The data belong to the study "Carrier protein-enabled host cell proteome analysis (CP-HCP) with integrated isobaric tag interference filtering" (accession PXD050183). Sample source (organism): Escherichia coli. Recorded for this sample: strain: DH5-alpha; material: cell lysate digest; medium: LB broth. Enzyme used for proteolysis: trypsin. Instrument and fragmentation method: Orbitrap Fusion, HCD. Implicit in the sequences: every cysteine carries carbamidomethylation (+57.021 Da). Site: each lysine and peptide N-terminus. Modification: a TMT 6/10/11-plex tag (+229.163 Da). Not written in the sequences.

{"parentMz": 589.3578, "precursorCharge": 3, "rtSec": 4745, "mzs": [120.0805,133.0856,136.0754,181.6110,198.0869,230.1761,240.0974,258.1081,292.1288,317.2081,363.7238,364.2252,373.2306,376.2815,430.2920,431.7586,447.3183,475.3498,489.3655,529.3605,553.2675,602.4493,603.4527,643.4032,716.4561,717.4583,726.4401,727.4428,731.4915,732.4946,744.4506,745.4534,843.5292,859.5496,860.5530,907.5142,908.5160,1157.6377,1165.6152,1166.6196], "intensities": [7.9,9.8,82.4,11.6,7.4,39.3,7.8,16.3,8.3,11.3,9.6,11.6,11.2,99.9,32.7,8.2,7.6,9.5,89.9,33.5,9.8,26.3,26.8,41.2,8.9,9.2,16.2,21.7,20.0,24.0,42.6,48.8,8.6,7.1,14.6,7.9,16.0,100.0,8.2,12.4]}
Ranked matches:
1. SLVNTYQEILK | 99%
Cleavages seen: 10 of 10
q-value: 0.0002
Protein: Cytosol non-specific dipeptidase (pepD, P15288)
Protein positions: 278-288
Neutral mass: 1765.052 Da
Order not fixed by the main ion series: none
Peak identities: [(376.2815, "y1"), (489.3655, "y2"), (602.4493, "y3"), (731.4915, "y4"), (859.5496, "y5"), (317.2081, "b1"), (430.2920, "b2"), (529.3605, "b3"), (643.4032, "b4"), (744.4506, "b5"), (907.5142, "b6"), (726.4401, "b5-H2O"), (716.4561, "a5"), (136.0754, "imm(Y)")]